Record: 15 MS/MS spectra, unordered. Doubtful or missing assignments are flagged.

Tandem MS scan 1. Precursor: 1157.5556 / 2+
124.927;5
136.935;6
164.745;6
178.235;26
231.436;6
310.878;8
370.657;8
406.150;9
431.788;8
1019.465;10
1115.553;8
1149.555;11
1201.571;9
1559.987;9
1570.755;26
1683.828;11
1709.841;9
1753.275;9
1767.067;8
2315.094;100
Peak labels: 1570.755 y(14); 1683.828 y(15); 1201.571 b(12); 1019.465 b(19)-NH3++
Proposed peptide: DKDGNTLGEAISEHLEDETIK [possible, 60%]
Observed mass: 2313.097 Da

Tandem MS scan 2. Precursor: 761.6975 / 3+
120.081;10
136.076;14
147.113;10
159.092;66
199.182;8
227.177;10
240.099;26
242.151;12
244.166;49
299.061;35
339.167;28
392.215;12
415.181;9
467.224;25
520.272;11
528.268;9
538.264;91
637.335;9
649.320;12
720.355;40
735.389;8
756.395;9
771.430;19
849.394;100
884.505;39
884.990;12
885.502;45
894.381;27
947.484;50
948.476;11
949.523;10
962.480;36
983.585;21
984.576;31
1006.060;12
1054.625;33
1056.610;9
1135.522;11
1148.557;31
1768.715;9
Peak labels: 147.113 y(1); 392.215 y(4); 520.272 y(5); 649.320 y(6); 720.355 y(7); 849.394 y(8); 962.480 y(9); 1148.557 y(10); 894.381 b(9); 1135.522 b(11); 415.181 TDPT internal; 136.076 imm Y; 159.092 imm W
Proposed peptide: YSTDPTASALQWLEAEQTSGK [probable, 90%]
Formula: C99H151N25O37
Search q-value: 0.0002
Organism: Trichoplusia ni
Observed mass: 2282.071 Da
Stretches of unproven order: Y1-A9, L10-Q11, T18-G20

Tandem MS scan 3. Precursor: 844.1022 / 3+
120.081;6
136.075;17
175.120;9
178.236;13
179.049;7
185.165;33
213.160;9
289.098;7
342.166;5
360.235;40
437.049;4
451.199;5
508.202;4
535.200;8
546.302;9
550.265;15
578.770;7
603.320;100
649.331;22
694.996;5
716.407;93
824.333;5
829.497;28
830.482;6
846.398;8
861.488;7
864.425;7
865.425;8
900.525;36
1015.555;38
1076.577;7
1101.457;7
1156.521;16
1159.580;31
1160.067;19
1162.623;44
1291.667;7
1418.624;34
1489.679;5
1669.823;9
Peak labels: 175.120 y(1); 360.235 y(3); 546.302 y(5); 603.320 y(6); 716.407 y(7); 829.497 y(8); 900.525 y(9); 1015.555 y(10); 1162.623 y(11); 1291.667 y(12); 1669.823 y(15); 1159.580 y(21)++; 213.160 b(2); 861.488 b(8); 1076.577 b(10); 185.165 a(2); 508.202 SQYE internal; 550.265 PTDHV internal; 649.331 PTDHVV internal; 120.081 imm F; 136.075 imm Y
Proposed peptide: VLPTDHVVSQYEFDALLGADGKR [confident, 99%]
Formula: C113H176N30O36
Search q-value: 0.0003
Organism: Trichoplusia ni
Observed mass: 2529.285 Da
Stretches of unproven order: V1-L2, P3-V8, S9-Q10, A19-D20, G21-K22

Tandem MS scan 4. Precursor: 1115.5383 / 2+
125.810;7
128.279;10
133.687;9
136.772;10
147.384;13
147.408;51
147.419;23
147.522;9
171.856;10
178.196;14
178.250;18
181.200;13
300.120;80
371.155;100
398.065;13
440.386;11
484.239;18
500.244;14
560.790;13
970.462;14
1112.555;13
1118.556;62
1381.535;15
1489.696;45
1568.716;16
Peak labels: 1118.556 y(10); 1489.696 y(14); 300.120 b(3); 371.155 b(4); 484.239 b(5)
Proposed peptide: [Acetyl]-ADAAIEKNDAAPEEVTSTEVK [probable, 90%]
Formula: C93H152N24O39
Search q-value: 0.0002
Organism: Trichoplusia ni
Observed mass: 2229.062 Da
Stretches of unproven order: A1-A3, E6-K7, N8-A11, P12-K21

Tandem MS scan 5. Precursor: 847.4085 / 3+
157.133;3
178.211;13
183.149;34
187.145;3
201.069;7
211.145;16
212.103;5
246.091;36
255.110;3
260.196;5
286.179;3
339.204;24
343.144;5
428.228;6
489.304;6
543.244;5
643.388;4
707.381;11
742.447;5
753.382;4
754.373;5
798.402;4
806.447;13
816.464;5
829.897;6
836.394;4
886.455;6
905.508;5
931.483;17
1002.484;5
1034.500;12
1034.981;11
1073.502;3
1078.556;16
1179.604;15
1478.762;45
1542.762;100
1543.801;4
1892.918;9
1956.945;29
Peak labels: 260.196 y(2); 489.304 y(4); 707.381 y(6); 806.447 y(7); 905.508 y(8); 1542.762 y(14); 1956.945 y(18); 246.091 b(2); 343.144 b(3); 742.447 y(7)-CH4SO; 1478.762 y(14)-CH4SO; 183.149 PL-CO internal; 211.145 PL internal; 212.103 NP internal; 339.204 PLQ internal
Proposed peptide: MNPLQGELDPNSSDHVVAM[Oxidation]TQLK [probable, 90%]
Formula: C106H174N30O38S2
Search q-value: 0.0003
Observed mass: 2539.204 Da
Stretches of unproven order: M1-N2, L4-Q5, G6-D9, P10-H15, A18-M19, T20-Q21, L22-K23

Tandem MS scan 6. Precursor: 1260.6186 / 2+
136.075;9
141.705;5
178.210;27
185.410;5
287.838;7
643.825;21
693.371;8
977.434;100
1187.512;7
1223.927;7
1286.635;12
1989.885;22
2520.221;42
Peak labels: 977.434 b(8); 1286.635 b(11); 643.825 b(11)++; 2520.221 precursor; 136.075 imm Y
Proposed peptide: DNIRDFTDPLVVAYYDVDYVK [possible, 60%]
Observed mass: 2519.223 Da

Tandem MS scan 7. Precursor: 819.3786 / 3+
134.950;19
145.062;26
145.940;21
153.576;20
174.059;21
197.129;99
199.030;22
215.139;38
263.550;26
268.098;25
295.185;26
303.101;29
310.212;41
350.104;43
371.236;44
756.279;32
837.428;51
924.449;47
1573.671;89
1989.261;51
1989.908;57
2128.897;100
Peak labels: 837.428 y(7); 924.449 y(8); 2128.897 y(21); 215.139 b(2); 197.129 b(2)-H2O; 310.212 b(3)-H2O; 145.062 GS internal
Proposed peptide: LTLPENTGSESDGGSSSGYYHIGK [possible, 60%]
Observed mass: 2455.114 Da

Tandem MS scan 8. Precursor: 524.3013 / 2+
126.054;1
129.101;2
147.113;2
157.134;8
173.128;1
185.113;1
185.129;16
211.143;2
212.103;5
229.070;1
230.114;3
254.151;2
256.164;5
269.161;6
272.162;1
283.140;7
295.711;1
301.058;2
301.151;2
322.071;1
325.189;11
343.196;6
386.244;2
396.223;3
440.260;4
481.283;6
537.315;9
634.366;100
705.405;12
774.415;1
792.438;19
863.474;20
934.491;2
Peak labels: 440.260 y(4); 537.315 y(5); 269.161 y(5)++; 634.366 y(6); 792.438 y(8); 863.474 y(9); 185.129 b(2); 256.164 b(3); 343.196 b(4); 325.189 b(4)-H2O; 396.223 b(5)-H2O; 157.134 a(2); 212.103 AAS-H2O internal; 230.114 AAS internal; 301.151 AASA internal
Proposed peptide: LAASAPPPAPR [confident, 99%]
Formula: C47H78N14O13
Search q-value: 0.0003
Organism: Trichoplusia ni
Observed mass: 1046.588 Da
Stretches of unproven order: L1-A2, P8-R11

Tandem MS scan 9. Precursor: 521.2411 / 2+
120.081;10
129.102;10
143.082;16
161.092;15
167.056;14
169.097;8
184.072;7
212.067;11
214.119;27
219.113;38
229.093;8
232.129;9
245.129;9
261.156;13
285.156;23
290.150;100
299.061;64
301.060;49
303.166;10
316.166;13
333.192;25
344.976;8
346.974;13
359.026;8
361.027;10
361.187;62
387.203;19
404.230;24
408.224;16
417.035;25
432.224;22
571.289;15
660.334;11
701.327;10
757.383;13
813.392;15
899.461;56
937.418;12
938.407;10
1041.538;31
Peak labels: 261.156 y(2); 408.224 y(3); 571.289 y(4); 813.392 y(6); 229.093 b(2); 129.102 y(1)-H2O; 212.067 b(2)-NH3; 120.081 imm F
Proposed peptide: NNNQYFNK [probable, 90%]
Formula: C45H64N14O15
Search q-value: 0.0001
Observed mass: 1040.468 Da
Stretches of unproven order: N3-Q4, N7-K8

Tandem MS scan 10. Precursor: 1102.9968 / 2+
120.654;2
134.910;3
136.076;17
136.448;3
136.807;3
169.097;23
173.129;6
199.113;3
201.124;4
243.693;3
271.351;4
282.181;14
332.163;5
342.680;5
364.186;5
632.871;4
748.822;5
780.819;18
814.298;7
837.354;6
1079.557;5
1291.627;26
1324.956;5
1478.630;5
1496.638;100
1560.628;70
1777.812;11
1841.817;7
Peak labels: 1560.628 y(13); 780.819 y(13)++; 837.354 y(14)++; 1841.817 y(16); 201.124 b(2); 364.186 b(3); 1496.638 y(13)-CH4SO; 748.822 y(13)-CH4SO++; 1777.812 y(16)-CH4SO; 173.129 a(2); 282.181 PAL internal; 332.163 YPA internal; 136.076 imm Y
Proposed peptide: SLYPALPTEEDSM[Oxidation]FSTNMR [possible, 40%]; else SLYPALPTEEDSMFSTNM[Oxidation]R [unlikely, 20%]
Observed mass: 2203.979 Da

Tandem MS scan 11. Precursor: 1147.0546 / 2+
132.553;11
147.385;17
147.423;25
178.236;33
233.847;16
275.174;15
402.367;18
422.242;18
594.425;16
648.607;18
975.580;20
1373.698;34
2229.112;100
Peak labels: 275.174 y(2); 422.242 y(3); 975.580 y(9); 1373.698 y(13)
Proposed peptide: KM[Oxidation]EEEEKPEGDAALNALFQK [possible, 60%]
Observed mass: 2292.095 Da

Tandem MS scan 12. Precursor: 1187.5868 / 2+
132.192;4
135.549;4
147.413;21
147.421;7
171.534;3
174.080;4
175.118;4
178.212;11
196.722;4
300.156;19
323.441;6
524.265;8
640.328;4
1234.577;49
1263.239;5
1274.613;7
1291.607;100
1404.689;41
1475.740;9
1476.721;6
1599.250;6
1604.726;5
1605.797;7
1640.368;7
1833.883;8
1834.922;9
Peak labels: 175.118 y(1); 524.265 y(3); 1234.577 y(10); 1291.607 y(11); 1404.689 y(12); 1475.740 y(13); 1833.883 y(16); 300.156 b(3)
Proposed peptide: IADLQTQEALGPGQEGEIWYR [probable, 90%]
Formula: C105H160N28O35
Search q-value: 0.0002
Organism: Trichoplusia ni
Observed mass: 2373.159 Da
Stretches of unproven order: I1-D3, L4-Q5, T6-E8, P12-I18, W19-Y20

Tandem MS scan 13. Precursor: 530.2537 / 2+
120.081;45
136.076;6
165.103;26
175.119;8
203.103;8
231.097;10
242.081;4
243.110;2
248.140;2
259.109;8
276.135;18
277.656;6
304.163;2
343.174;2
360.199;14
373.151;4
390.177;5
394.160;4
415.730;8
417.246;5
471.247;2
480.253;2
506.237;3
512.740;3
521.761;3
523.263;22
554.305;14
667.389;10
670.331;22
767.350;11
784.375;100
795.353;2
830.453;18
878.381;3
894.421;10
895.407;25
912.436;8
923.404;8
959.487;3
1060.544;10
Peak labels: 175.119 y(1); 360.199 y(3); 523.263 y(4); 670.331 y(5); 784.375 y(6); 912.436 y(7); 276.135 b(2); 390.177 b(3); 343.174 y(3)-NH3; 506.237 y(4)-NH3; 767.350 y(6)-NH3; 895.407 y(7)-NH3; 259.109 b(2)-NH3; 373.151 b(3)-NH3; 248.140 a(2); 243.110 QN internal; 120.081 imm F; 136.076 imm Y
Proposed peptide: FQNFYGQR [confident, 99%]
Formula: C49H66N14O13
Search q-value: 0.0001
Organism: Trichoplusia ni
Observed mass: 1058.493 Da
Stretches of unproven order: G6-Q7

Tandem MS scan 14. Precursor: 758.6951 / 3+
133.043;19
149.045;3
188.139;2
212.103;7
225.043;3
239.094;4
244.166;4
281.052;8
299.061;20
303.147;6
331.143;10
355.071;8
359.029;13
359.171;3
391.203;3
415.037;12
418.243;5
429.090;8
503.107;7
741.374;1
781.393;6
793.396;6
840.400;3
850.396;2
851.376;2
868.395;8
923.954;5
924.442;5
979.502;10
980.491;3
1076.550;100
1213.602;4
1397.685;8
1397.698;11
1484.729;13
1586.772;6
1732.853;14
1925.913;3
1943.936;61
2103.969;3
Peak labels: 418.243 y(4); 781.393 y(7); 391.203 y(7)++; 979.502 y(9); 1076.550 y(10); 1213.602 y(11); 1397.698 y(13); 1484.729 y(14); 793.396 y(15)++; 1732.853 y(16); 923.954 y(17)++; 1943.936 y(18); 2103.969 y(19); 331.143 b(3); 1925.913 y(18)-H2O; 303.147 a(3); 212.103 PN internal; 359.171 PNF internal; 133.043 imm C(cam)
Proposed peptide: LGC[Carbamidomethyl]PNFTSPSHPPTPHEGVSR [confident, 99%]
Formula: C98H148N30O31S
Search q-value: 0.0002
Organism: Trichoplusia ni
Observed mass: 2273.063 Da
Stretches of unproven order: L1-G2, P9-S10, P13-T14, P15-E17, G18-R21

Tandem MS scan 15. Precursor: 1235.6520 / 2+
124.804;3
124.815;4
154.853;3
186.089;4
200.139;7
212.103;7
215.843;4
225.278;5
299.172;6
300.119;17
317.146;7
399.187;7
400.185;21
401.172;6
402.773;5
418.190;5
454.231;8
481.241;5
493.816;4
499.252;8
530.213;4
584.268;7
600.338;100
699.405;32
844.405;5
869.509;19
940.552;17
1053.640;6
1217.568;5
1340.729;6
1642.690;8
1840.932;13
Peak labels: 600.338 y(5); 699.405 y(6); 869.509 y(8); 940.552 y(9); 1053.640 y(10); 1340.729 y(13); 1840.932 y(18); 317.146 b(3); 418.190 b(4); 300.119 b(3)-NH3; 400.185 b(4)-H2O; 401.172 b(4)-NH3; 499.252 b(5)-H2O; 212.103 PN internal; 454.231 PNIE internal
Proposed peptide: TSQTVLNGTDIESALAGIVPNIEK [probable, 90%]
Formula: C106H180N28O39
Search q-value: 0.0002
Organism: Trichoplusia ni
Observed mass: 2469.289 Da
Stretches of unproven order: T1-Q3, V5-L6, N7-I11, E12-A14, G17-I18, P20-K24

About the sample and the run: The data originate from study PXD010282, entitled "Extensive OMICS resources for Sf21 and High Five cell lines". The study covers Spodoptera frugiperda and Trichoplusia ni. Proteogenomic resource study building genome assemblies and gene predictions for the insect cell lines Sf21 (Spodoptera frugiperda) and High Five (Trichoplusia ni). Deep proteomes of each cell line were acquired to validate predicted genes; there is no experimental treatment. Proteolysis: trypsin. Note that fragments of known charge are reported as if singly charged.